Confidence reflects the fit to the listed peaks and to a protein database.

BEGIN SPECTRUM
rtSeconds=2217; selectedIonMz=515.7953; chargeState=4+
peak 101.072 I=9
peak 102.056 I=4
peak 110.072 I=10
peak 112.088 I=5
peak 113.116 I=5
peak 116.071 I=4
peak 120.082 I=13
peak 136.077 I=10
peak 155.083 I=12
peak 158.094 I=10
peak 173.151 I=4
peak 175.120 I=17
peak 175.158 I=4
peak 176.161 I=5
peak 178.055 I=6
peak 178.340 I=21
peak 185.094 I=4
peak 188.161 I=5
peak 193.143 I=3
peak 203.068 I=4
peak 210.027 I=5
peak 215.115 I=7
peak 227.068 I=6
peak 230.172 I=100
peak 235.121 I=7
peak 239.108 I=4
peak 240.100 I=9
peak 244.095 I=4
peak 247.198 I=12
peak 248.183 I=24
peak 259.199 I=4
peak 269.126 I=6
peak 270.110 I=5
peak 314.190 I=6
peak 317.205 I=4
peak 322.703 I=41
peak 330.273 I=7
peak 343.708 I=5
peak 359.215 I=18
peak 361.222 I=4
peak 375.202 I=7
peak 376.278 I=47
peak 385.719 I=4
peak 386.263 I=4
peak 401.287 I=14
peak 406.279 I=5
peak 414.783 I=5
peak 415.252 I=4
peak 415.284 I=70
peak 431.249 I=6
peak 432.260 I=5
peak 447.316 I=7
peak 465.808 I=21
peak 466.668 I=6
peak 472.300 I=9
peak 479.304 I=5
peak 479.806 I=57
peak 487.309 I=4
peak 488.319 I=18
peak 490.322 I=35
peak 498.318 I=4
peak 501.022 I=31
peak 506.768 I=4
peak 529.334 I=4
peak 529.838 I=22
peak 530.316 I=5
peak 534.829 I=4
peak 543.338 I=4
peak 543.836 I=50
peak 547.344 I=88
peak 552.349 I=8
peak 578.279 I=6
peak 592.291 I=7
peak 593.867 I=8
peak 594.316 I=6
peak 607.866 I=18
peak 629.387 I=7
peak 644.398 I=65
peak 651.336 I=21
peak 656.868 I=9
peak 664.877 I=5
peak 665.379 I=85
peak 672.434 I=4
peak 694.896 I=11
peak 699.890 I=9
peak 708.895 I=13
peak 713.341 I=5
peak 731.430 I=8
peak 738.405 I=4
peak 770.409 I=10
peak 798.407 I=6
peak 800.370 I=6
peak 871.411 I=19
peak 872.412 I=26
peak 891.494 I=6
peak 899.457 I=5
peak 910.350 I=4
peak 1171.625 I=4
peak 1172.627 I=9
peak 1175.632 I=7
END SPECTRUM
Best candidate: [TMT6plex]-ELK[TMT6plex]EQQDSPGNK[TMT6plex]
Confidence in the match: secure
PTMs: a TMT 6/10/11-plex tag on the N-terminus, a TMT 6/10/11-plex tag on K3 and a TMT 6/10/11-plex tag on K12
Formula: C80[13C]12H153N20[15N]3O29
Calculated mass: 2059.1518 Da
Intensity explained: 57%
Cleavages seen: 11 of 11
Protein match: Alpha-2-antiplasmin (SERPINF2, P08697)
Protein positions: 443-454
Taxon: Homo sapiens
Neutral mass: 2059.152 Da
Residues the ladder does not order: none
Annotated peaks:
- 101.07: Imm-Q
- 102.06: Imm-E
- 155.08: int PG
- 185.09: int SP
- 203.07: int DS
- 230.17: whole tag
- 244.10: int QD
- 269.13: int PGN
- 314.19: y4-NH3++
- 322.70: y4++
- 359.22: b1
- 376.28: y1
- 406.28: b3-H2O++
- 415.28: b3++
- 472.30: b2
- 479.81: b4++
- 487.31: int K[TMT6plex]E
- 490.32: y2
- 529.33: y3-H2O
- 530.32: y3-NH3
- 534.83: b5-H2O++
- 543.84: b5++
- 547.34: y3
- 607.87: b6++
- 644.40: y4
- 656.87: b7-NH3++
- 665.38: b7++
- 699.89: b8-H2O++
- 708.90: b8++
- 731.43: y5

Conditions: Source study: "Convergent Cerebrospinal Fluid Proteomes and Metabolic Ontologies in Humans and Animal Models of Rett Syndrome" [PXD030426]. Species listed for the study: Homo sapiens and Rattus norvegicus. Protease for the digest: trypsin. Instrument used: Orbitrap Fusion Lumos. Fragmentation used: HCD.